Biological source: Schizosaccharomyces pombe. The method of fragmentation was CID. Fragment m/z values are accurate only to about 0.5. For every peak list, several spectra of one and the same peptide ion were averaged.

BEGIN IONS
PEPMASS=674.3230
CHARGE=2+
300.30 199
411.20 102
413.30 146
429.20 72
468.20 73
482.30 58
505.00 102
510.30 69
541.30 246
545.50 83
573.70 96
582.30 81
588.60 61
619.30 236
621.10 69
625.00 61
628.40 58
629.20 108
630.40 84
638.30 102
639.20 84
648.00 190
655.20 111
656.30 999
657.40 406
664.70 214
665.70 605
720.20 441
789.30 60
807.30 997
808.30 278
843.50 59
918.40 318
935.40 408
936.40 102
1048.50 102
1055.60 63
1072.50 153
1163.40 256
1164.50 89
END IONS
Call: IADLQSTNNDEK
Conf.: 99%
Formula: C54H90N16O24 | Theoretical neutral mass: 1346.6314 Da | Share of listed intensity explained: 62% | Source protein: Uncharacterized RNA-binding protein P16F5.06 (SPBP16F5.06, Q9HFE6) | Location: 97-108 | Organism: Schizosaccharomyces pombe | Order taken from the database: I1-A2, N9-D10, E11-K12
Fragment assignments: 619.30 y5, 720.20 y6 +T, 807.30 y7 +S, 935.40 y8 +Q, 468.20 y8 2+, 1048.50 y9 +L, 1163.40 y10 +D, 582.30 y10 2+, 300.30 b3 +IAD, 413.30 b4 +L, 541.30 b5 +Q, 628.40 b6 +S, 843.50 b8 +TN, 1072.50 b10 +ND, 789.30 y7-H2O, 918.40 y8-NH3, 1055.60 b10-NH3, 665.70 parent-H2O 2+, 808.30 y7 M+1, 936.40 y8 M+1, 1164.50 y10 M+1